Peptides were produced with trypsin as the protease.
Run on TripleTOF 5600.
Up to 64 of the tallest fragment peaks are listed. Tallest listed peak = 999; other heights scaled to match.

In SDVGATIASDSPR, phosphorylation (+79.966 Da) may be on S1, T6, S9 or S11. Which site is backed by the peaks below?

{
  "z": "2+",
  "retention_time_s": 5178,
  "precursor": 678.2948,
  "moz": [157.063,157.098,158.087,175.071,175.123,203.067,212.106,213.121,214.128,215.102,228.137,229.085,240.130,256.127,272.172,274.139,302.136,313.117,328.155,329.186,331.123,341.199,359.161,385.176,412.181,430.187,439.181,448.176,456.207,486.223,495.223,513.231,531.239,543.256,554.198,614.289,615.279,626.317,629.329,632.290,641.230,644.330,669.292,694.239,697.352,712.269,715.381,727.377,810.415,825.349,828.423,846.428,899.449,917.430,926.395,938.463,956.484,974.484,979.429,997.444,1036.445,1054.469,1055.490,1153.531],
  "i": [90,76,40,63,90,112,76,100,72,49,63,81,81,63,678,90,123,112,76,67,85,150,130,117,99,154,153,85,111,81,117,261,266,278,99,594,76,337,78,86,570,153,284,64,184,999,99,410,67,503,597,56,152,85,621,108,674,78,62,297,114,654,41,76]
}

The modification lies on S11, hence SDVGATIASDS(+79.97)PR. When tested against y4 at 554.198 and b10 at 917.430, the placement at S11 holds and the placement at S9 does not. The ion evidence from y5 at 641.230, y6 at 712.269 and y7 at 825.349 matches a modified S11 and not a modification on T6. y6 at 712.269, y8 at 926.395 and y10 at 1054.469 will fit S11 but will not fit S1.

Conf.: near certain
Peak labels: 157.098 internal VG; 175.071 a2; 203.067 b2; 215.102 internal DV; 272.172 y2; 274.139 a3; 302.136 b3; 341.199 y3-H3PO4; 359.161 b4; 412.181 b5-H2O; 430.187 b5; 513.231 b6-H2O; 531.239 b6; 543.256 y5-H3PO4; 554.198 y4; 614.289 y6-H3PO4; 626.317 b7-H2O; 641.230 y5; 644.330 b7; 669.292 parent-H2O^2; 697.352 b8-H2O; 712.269 y6; 727.377 y7-H3PO4; 825.349 y7; 828.423 y8-H3PO4; 899.449 y9-H3PO4; 917.430 b10; 926.395 y8; 956.484 y10-H3PO4; 979.429 y9-H2O; 997.444 y9; 1036.445 y10-H2O; 1054.469 y10; 1153.531 y11